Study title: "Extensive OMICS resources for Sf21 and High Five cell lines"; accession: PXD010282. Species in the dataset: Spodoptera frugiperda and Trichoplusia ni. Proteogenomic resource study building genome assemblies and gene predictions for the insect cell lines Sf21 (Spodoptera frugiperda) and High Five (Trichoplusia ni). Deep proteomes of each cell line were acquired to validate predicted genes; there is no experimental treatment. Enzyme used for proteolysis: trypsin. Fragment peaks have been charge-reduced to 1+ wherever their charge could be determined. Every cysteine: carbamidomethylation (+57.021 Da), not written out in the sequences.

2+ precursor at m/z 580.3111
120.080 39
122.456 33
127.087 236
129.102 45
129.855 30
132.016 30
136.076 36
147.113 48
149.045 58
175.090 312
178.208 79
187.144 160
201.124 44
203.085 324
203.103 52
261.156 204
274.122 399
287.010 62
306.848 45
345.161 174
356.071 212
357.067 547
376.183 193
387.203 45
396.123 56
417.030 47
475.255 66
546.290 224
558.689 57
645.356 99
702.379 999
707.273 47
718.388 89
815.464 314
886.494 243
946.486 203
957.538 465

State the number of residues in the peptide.
Residues: 13.

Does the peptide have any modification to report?
No modification to report.

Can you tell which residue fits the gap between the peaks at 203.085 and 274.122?
The residue mass of alanine (A) is 71.037, which matches the gap of 71.037.

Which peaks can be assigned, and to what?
{"129.102": "y1-H2O", "147.113": "y1", "175.090": "a2", "203.085": "b2", "261.156": "y3", "274.122": "b3", "345.161": "b4", "376.183": "y4", "475.255": "y5", "546.290": "y6", "645.356": "y7", "702.379": "y8", "815.464": "y9", "886.494": "y10", "957.538": "y11"}

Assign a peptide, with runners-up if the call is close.
AMAALGVAVDGGK (99%)

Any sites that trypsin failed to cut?
Zero missed sites.